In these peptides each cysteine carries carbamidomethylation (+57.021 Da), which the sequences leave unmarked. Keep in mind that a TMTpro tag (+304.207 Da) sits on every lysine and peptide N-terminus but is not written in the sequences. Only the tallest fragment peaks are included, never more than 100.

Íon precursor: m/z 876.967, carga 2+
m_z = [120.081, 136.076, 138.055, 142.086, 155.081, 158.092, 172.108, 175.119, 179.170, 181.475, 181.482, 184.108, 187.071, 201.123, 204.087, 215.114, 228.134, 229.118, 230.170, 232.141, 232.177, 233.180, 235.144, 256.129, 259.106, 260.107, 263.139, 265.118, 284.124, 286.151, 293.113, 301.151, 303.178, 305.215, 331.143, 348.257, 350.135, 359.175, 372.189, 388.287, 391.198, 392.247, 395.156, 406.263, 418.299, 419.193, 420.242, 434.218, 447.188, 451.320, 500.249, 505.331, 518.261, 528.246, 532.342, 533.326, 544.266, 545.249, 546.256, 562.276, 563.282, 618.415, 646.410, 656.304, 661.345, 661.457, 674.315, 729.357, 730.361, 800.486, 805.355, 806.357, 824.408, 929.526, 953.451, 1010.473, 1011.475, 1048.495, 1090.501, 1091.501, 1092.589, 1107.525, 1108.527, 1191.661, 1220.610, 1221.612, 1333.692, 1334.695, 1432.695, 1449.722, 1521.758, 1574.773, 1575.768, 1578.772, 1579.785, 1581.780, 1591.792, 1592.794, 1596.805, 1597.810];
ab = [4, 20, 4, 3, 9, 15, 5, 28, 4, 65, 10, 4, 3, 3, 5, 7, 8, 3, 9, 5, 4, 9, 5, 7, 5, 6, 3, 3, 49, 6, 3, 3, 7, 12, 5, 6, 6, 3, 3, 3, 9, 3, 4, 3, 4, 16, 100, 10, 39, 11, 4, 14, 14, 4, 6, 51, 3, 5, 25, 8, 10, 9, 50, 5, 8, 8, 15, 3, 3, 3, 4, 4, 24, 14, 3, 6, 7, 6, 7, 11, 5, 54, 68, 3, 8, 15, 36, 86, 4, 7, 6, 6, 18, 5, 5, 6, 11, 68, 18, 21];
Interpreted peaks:
* 175.119 = y1 +R
* 232.141 = y2 +G
* 303.178 = y3 +A
* 434.218 = y4 +M
* 562.276 = y5 +Q
* 661.345 = y6 +V
* 824.408 = y7 +Y
* 953.451 = y8 +E
* 1010.473 = y9 +G
* 1107.525 = y10 +P
* 1220.610 = y11 +L
* 1333.692 = y12 +L
* 420.242 = b1 +D
* 533.326 = b2 +L
* 646.410 = b3 +L
* 800.486 = b5 +PG
* 929.526 = b6 +E
* 1092.589 = b7 +Y
* 1191.661 = b8 +V
* 158.092 = y1-NH3
* 215.114 = y2-NH3
* 286.151 = y3-NH3
* 545.249 = y5-NH3
* 1090.501 = y10-NH3
* 392.247 = a1
* 505.331 = a2
* 618.415 = a3
* 260.107 = internal MAG
* 284.124 = internal PGE
* 331.143 = internal QMA
* 350.135 = internal GEY
* 359.175 = internal VQM
* 391.198 = internal YVQ
* 447.188 = internal PGEY
* 546.256 = internal PGEYV
* 674.315 = internal PGEYVQ
* 136.076 = Imm-Y
* 305.215 = tag ion
* 1011.475 = y9 isotope
* 1108.527 = y10 isotope
Possible peptides:
* DLLPGEYVQMAGR (prob. 99%)
Modified residues: only the fixed ones; Elemental formula: C71[13C]7H126N18[15N]2O23S; Cleavages seen: 12 of 12; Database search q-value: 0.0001; Precursor neutral mass: 1751.919 Da; Order not fixed by the main ion series: none

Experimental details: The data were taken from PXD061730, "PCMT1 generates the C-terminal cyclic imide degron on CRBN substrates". Species in the dataset: Homo sapiens and Mus musculus. Conditions of this sample: run type: fraction series; material: hippocampus; tmt channels: wild type and Crbn knockout mice (4 each); fraction: 7. Proteolysis was carried out with trypsin. Acquisition details: instrument Orbitrap Eclipse, fragmentation HCD.